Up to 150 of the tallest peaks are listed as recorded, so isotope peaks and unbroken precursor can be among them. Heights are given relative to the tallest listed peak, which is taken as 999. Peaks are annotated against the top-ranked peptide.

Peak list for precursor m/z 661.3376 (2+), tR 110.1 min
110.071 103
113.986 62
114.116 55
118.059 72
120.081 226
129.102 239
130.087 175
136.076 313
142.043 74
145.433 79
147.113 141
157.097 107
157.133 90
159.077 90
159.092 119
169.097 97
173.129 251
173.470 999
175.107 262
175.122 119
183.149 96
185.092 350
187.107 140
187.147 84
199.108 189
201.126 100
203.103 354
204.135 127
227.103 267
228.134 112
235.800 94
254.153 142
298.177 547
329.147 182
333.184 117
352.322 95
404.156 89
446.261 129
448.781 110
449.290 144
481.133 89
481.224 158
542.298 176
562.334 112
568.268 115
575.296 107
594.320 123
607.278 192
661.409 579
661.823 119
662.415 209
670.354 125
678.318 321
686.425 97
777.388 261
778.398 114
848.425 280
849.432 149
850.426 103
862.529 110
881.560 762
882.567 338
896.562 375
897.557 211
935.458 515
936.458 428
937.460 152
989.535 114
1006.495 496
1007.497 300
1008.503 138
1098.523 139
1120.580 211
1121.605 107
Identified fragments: 147.11 [y1 +K] | 204.14 [y2 +G] | 333.18 [y3 +E] | 446.26 [y4 +L] | 607.28 [y5 +C[+58.0055]] | 678.32 [y6 +A] | 777.39 [y7 +V] | 848.43 [y8 +A] | 935.46 [y9 +S] | 1006.50 [y10 +A] | 203.10 [b2 +TT] | 129.10 [y1-H2O] | 130.09 [y1-NH3] | 187.11 [y2-NH3] | 185.09 [b2-H2O] | 298.18 [b3-H2O] | 175.11 [a2] | 778.40 [y7 13C] | 849.43 [y8 13C] | 936.46 [y9 13C] | 937.46 [y9 13C2] | 1007.50 [y10 13C] | 1008.50 [y10 13C2]
Best candidate: TTLASAVAC[+58.0055]LEGK
Probability: 99%
Elemental formula: C55H96N14O21S; Monoisotopic mass: 1320.6595 Da; Share of listed intensity explained: 40%; Backbone bonds with an ion: 11 of 12; Protein: BRCA1-associated protein (BRAP, Q7Z569); Location: 39-51; Measured neutral mass: 1320.661 Da

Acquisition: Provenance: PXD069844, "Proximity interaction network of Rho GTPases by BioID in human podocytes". Source species: Homo sapiens. Digestion: trypsin. Instrument of acquisition: Orbitrap Fusion.